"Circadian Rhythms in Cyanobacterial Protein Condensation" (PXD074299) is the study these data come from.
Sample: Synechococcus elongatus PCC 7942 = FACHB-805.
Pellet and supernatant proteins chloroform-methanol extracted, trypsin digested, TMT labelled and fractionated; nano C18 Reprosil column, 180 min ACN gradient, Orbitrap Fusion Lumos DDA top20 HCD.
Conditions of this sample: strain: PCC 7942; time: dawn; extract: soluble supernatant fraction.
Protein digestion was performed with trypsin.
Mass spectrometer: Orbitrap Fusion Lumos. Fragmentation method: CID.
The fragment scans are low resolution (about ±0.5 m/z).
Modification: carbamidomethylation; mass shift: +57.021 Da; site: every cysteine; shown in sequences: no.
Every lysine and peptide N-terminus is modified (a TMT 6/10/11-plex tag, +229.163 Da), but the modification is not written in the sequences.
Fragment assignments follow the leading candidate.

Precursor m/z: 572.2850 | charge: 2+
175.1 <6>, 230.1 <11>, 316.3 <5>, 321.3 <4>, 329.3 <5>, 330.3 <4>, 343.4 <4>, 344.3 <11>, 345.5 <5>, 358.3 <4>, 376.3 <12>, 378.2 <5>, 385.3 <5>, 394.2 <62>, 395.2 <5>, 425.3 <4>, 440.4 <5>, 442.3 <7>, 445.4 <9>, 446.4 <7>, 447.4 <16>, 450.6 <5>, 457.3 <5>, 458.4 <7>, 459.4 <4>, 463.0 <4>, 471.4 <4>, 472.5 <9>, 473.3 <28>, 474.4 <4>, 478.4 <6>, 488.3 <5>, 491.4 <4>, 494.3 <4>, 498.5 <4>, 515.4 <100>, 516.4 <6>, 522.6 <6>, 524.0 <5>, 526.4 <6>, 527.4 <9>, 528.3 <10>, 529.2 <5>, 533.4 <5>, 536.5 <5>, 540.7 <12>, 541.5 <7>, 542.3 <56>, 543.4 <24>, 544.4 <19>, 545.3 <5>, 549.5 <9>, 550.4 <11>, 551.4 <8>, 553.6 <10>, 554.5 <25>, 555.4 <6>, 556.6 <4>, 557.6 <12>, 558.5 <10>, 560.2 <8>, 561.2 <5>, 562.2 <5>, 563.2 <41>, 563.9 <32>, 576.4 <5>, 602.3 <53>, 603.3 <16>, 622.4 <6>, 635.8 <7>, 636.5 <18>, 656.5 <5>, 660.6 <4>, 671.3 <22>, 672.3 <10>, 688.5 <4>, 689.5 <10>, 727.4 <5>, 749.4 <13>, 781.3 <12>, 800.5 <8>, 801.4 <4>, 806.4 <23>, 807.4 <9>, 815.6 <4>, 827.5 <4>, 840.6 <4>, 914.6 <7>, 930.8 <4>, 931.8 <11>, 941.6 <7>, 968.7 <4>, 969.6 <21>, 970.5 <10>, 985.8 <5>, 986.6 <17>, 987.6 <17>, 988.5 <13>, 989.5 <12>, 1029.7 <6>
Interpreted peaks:
316.3 → a1
321.3 → y2-NH3
344.3 → b1
378.2 → y3-NH3
395.2 → y3
445.4 → a2
473.3 → b2
474.4 → b2 13C
542.3 → y4
543.4 → y4 13C
563.2 → p-H2O++
602.3 → b3
603.3 → b3 13C
671.3 → y5
672.3 → y5 13C
749.4 → b4
800.5 → y6
801.4 → y6 13C
806.4 → b5
807.4 → b5 13C
969.6 → b6
970.5 → b6 13C
Sequence: NEEFGYR - 99%
Monoisotopic mass: 1142.5559 Da | Mass error: -0.4 ppm | Intensity explained: 34% | Bonds covered: 6 of 6 | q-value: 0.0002 | Precursor neutral mass: 1142.555 Da | Order taken from the database: none